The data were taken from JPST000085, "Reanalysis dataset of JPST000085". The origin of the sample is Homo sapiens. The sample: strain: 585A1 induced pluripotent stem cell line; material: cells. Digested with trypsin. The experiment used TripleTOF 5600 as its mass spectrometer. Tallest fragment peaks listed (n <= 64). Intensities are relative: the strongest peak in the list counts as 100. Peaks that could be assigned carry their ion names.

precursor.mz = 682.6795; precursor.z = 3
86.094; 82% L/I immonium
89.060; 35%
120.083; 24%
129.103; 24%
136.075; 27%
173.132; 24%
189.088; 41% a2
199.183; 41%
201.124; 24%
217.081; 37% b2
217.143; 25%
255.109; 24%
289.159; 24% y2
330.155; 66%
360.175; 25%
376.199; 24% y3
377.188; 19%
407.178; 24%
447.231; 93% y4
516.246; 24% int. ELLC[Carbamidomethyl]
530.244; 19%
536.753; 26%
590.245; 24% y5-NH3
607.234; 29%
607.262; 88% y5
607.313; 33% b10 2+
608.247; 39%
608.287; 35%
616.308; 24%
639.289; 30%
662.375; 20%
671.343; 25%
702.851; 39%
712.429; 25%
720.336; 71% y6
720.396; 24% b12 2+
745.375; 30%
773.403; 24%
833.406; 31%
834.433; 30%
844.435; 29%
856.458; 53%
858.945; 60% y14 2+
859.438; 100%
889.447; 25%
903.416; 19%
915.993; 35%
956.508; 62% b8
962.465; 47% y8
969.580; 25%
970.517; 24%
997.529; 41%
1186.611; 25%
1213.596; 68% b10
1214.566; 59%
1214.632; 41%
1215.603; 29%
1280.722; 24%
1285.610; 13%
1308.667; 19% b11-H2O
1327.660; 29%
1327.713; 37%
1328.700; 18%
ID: TDIIDRLEQELLC[Carbamidomethyl]ASNR
Conf.: 0.99
Modified residues: carbamidomethylation on C13; Molecular formula: C84H144N26O31S; Theoretical neutral mass: 2045.0212 Da; Mass error: -2.2 ppm; Intensity explained: 36%; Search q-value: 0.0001; Source protein: A-kinase anchor protein 9 (AKAP9, Q99996); Residues: 1942-1958; Precursor neutral mass: 2045.017 Da; Order not fixed by the main ion series: T1-D2, I4-E8, N16-R17